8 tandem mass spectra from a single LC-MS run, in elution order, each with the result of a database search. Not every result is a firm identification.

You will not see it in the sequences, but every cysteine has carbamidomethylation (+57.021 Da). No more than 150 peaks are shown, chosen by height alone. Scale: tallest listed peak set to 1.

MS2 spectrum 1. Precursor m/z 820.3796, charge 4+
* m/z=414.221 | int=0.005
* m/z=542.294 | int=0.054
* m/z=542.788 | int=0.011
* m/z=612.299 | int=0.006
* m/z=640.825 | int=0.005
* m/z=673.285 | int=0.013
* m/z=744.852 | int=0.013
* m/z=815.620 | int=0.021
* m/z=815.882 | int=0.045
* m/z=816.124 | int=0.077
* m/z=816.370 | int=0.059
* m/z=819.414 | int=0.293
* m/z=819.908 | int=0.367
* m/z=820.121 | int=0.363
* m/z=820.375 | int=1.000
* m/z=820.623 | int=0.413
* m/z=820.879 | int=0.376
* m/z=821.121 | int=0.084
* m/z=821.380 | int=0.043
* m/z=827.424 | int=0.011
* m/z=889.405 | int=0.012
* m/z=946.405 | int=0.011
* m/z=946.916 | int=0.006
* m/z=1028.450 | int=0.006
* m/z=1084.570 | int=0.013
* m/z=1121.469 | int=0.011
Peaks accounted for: y7 (827.424); y7++ (414.221); y10++ +CRH (640.825); y12++ +HA (744.852); y15++ +DQC (946.405); b11++ (612.299); y13-NH3++ (816.370); parent-H2O++++ (815.620); parent-NH3++++ (815.882); parent++++ (820.121); parent++++ isotope (820.375); parent++++ 2nd isotope (820.623); parent++++ 3rd isotope (820.879)
Matches:
* VTVRHDLSEGEYDQCHACRHPINAQER isolated at M+1, uncertain
* VTVRHDLSEGEYDQCHACRHPINAEER, outside chance

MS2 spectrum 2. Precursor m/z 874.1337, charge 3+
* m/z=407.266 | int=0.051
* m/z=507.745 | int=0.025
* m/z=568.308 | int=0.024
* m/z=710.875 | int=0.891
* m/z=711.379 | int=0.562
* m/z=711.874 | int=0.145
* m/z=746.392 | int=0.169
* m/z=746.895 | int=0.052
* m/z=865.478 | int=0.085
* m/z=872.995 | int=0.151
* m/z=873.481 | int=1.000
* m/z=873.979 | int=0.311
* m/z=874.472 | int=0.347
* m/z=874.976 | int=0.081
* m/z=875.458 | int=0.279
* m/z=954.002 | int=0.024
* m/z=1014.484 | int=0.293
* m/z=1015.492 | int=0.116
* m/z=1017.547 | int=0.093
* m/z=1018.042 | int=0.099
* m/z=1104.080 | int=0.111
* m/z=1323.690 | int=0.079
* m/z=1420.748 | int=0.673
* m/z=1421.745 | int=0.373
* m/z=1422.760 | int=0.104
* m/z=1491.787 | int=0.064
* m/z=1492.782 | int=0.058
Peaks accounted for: y10 (1014.484); y10++ (507.745); y13 +PVL (1323.690); y14 +P (1420.748); y14++ (710.875); y15 +A (1491.787); y15++ (746.392); y21++ (1017.547); b6-H2O (568.308); internal-PPVL (407.266); y14++ isotope (711.379); y14++ 2nd isotope (711.874); y15++ isotope (746.895); y10 isotope (1015.492); y21++ isotope (1018.042); y14 isotope (1421.745); y14 2nd isotope (1422.760); y15 isotope (1492.782)
Matches:
* LTNGTVGAGMIIAPPVLPHGSTGHHGK isolated at M+1, uncertain

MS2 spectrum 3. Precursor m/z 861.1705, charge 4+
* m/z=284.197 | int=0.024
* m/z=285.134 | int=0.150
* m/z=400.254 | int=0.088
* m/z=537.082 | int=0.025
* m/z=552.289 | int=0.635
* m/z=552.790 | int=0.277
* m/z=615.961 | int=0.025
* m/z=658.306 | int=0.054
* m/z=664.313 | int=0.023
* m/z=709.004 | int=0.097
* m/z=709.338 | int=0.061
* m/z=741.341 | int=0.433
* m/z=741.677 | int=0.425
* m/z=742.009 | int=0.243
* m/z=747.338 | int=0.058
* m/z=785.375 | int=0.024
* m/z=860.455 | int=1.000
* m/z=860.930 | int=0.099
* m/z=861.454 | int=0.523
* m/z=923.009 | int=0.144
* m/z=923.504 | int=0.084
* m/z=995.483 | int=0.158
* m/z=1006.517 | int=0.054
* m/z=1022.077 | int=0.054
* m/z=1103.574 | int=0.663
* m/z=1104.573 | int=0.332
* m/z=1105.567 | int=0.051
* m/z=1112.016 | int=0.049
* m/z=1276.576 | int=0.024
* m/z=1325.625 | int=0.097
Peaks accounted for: y9 (1006.517); y10 +P (1103.574); y10++ (552.289); b2 +HF (285.134); b15++ (785.375); b17+++ +LY (615.961); b19++ +SG (995.483); b21+++ +YS (747.338); b13-H2O++ (664.313); b21-NH3++ (1112.016); internal-LIG (284.197); y10++ isotope (552.790); y10 isotope (1104.573); y10 2nd isotope (1105.567)
Matches:
* HFHAPGGN(deam)GVRVDSHLYSGYSVPPNYDSLIGK, uncertain

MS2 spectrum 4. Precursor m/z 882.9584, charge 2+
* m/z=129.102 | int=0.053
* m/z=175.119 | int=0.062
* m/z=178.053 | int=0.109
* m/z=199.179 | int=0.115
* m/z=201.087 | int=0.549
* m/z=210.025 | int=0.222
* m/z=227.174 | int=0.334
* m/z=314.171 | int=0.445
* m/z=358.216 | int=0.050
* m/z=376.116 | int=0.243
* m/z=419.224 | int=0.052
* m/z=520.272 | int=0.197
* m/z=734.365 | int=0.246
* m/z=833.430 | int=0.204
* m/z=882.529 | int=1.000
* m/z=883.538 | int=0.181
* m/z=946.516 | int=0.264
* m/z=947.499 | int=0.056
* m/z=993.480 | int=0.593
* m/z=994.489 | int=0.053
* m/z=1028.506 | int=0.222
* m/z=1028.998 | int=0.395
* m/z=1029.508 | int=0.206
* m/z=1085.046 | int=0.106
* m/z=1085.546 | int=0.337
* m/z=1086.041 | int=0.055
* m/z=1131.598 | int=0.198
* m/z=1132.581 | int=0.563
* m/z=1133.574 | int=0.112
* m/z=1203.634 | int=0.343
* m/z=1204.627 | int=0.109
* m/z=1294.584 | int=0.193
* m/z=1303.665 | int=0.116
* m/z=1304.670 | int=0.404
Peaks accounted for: y4 (419.224); y5 +T (520.272); y7 +DV (734.365); y8 +V (833.430); y9 +L (946.516); y11 +GQ(deam) (1132.581); y12 +A (1203.634); y13 +T (1304.670); b2 +AE (201.087); b3 +L (314.171); y1-H2O (129.102); y12 isotope (1204.627)
Matches:
* AELFTAGQ(deam)LVDVTGQSK, probable
Monoisotopic mass: 1763.8941 Da; Precursor error: +4.6 ppm; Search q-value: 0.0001; Protein: Large ribosomal subunit protein uL3 (rplC, Q88QN5)

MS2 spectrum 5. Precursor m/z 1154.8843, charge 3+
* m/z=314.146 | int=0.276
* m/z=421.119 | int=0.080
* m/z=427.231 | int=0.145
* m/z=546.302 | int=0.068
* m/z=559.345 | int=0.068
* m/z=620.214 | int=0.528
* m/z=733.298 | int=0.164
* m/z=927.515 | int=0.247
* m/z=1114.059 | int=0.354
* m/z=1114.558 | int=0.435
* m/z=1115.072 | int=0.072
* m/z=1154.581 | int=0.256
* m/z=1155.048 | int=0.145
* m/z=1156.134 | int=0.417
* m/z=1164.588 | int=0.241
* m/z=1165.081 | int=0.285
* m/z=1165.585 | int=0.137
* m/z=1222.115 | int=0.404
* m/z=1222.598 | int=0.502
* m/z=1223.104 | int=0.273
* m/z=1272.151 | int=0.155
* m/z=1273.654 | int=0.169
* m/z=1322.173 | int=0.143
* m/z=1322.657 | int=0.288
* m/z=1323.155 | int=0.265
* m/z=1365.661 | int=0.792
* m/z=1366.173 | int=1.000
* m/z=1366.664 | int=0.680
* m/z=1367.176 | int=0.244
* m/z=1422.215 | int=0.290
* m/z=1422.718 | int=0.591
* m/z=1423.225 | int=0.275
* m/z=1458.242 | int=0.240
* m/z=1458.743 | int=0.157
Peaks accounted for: y5 (559.345); y9 (927.515); y13 (1273.654); y21++ (1114.059); y22++ +T (1164.588); y23++ +D (1222.115); y25++ +TV (1322.173); y26++ +S (1365.661); y27++ +L (1422.215); b3 +CMQ(deam) (421.119); b5 +QA (620.214); b6 +L (733.298); y21++ isotope (1114.558); y22++ isotope (1165.081); y22++ 2nd isotope (1165.585); y26++ isotope (1366.173); y26++ 2nd isotope (1366.664); y26++ 3rd isotope (1367.176); y27++ isotope (1422.718); y27++ 2nd isotope (1423.225)
Matches:
* CMQ(deam)QALSTVDTPIDYLNTHGTSTPVGDVAEIK, favoured
* CMQQ(deam)ALSTVDTPIDYLNTHGTSTPVGDVAEIK, outside chance
Protein: 3-oxoacyl-[acyl-carrier-protein] synthase 1 (fabB, Q88FC3)

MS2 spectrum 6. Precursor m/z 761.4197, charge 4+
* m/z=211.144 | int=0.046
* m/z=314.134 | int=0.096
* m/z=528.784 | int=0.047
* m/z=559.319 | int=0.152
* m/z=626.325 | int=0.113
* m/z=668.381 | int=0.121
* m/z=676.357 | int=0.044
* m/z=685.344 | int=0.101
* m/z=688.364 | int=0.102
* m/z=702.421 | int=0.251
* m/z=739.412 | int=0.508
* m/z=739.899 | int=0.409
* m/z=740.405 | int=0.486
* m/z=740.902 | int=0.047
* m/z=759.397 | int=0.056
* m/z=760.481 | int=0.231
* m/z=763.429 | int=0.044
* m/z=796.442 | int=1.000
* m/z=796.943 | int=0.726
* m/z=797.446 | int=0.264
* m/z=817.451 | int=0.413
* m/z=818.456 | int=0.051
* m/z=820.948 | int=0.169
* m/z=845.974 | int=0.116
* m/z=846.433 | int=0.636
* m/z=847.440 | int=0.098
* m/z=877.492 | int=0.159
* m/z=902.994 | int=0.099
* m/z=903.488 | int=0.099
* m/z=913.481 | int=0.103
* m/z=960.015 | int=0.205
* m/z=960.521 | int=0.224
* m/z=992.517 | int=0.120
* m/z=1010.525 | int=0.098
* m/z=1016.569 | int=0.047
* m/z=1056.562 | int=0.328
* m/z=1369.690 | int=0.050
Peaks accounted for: y6 (702.421); y7 +N(deam) (817.451); y9 +AK (1016.569); y13++ (739.899); y14++ +L (796.442); y15++ +V (845.974); y16++ +N (902.994); y17++ +N (960.015); b2 +IP (211.144); b7 (668.381); b8 +A (739.412); b11 +PSS (1010.525); b11-H2O (992.517); y13++ isotope (740.405); y13++ 2nd isotope (740.902); y14++ isotope (796.943); y14++ 2nd isotope (797.446); y7 isotope (818.456); y16++ isotope (903.488); y17++ isotope (960.521)
Matches:
* IPAPAAFAPSSLNNVLGEYLAKN(deam)GKTQLR isolated at M+1, probable
Monoisotopic mass: 3040.6346 Da; Protein: 2,3-bisphosphoglycerate-independent phosphoglycerate mutase (gpmI, Q88CX4)

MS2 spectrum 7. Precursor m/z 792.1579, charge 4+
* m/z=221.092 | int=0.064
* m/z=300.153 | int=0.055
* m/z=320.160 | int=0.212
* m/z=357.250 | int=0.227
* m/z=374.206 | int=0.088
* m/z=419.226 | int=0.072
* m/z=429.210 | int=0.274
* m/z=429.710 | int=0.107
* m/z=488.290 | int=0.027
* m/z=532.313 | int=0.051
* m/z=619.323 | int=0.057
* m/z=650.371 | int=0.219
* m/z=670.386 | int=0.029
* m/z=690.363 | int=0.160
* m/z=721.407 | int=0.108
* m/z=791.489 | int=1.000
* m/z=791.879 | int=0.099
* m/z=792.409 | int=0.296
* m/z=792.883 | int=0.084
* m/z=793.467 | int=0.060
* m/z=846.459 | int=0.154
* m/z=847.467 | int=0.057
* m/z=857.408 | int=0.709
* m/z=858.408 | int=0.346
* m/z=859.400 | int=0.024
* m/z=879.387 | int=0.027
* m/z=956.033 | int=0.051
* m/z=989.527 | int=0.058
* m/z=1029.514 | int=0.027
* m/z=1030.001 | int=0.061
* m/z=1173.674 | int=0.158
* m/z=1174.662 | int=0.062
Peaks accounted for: y3 +PLK (357.250); y4 +M (488.290); y5 +M (619.323); y6 +A (690.363); y8 +GV (846.459); y20++ (1029.514); b2 +GY (221.092); b3 +V (320.160); b4 +V (419.226); b5 +L (532.313); internal-IAD (300.153); y8 isotope (847.467)
Matches:
* GYVVLIADLYGQSVRPSNADEAGVAMMPLK isolated at M+1, favoured
* GYVVLIADLYGQSVRPSN(deam)ADEAGVAMMPLK, outside chance
Protein: Dienelactone hydrolase family protein (PP_4178, Q88FC0)

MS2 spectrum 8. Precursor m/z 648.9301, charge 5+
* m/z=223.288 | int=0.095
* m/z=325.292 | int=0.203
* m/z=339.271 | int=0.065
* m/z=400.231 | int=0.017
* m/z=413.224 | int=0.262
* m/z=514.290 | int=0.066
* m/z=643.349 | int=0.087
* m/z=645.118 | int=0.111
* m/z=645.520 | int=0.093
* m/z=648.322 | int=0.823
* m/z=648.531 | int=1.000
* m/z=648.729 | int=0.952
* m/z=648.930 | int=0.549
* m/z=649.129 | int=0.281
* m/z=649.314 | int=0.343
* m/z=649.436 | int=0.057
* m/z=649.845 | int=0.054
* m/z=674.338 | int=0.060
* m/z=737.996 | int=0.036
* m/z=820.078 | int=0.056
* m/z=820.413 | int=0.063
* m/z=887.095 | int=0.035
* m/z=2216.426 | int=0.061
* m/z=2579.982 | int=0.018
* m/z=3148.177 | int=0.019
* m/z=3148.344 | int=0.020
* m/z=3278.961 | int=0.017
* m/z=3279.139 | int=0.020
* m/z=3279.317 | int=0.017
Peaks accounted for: y3 +PQR (400.231); y5 +DK (643.349); y9++ (514.290); b4 (413.224); b13++ (674.338); parent^5 (648.322)
Matches:
* RAGQPAAEGVHWSSKGEGEFEVATIDKPQR isolated at M+3, uncertain

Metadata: The sample was prepared from Pseudomonas putida KT2440. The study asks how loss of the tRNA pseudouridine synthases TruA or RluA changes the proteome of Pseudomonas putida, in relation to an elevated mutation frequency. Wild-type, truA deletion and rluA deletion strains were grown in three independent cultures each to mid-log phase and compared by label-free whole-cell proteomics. The sample: strain: PaW85 (KT2440 isogenic); material: whole cells; genotype: rluA deletion; medium: M9 glucose + casamino acids; time: mid-log phase. Peptides were generated by digestion with trypsin. Instrument used: LTQ Orbitrap XL.